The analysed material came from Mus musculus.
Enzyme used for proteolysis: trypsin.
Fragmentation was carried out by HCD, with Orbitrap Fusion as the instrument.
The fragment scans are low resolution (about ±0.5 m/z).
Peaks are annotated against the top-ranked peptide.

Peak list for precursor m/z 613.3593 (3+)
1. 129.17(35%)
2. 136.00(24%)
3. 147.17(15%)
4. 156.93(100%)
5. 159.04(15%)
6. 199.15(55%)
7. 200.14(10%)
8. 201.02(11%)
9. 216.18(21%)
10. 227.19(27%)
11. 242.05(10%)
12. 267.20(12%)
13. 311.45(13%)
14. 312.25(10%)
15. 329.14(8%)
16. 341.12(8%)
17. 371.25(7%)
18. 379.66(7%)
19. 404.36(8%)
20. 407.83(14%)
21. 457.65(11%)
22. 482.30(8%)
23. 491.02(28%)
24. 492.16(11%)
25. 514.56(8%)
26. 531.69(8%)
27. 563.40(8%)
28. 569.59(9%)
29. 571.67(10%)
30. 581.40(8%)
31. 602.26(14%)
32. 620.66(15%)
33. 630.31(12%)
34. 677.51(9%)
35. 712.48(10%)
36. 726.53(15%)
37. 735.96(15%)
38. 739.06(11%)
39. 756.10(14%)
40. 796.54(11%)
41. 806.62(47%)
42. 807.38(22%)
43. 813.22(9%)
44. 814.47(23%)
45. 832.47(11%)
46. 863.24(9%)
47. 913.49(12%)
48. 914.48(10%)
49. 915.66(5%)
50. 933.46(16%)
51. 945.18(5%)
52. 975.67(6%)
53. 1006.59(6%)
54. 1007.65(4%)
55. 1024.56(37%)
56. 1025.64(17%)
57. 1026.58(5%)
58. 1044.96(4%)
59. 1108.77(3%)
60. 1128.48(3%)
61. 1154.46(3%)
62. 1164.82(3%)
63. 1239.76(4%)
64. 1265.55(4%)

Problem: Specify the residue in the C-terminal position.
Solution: Lysine (K)

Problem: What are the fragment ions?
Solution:
y1+ +K 147.17
y4+ +GIS 404.36
y5++ +E 267.20
y6+ +P 630.31
y10+ 1024.56
y12+ +SK 1239.76
y12++ 620.66
y14++ +AL 712.48
y15++ +S 756.10
y16++ +T 806.62
y17++ +L 863.24
b2+ +LL 227.19
y1-H2O+ 129.17
y2-H2O+ 216.18
y3-H2O+ 329.14
b6-H2O+ 581.40
a2+ 199.15
b8++ or y8++ 407.83
b8-H2O+ or y8-H2O+ 796.54
y8+ or b8+ 814.47
y10+ 13C 1025.64

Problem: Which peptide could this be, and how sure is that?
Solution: LLTSALSKPLPSPEGISK [almost certain]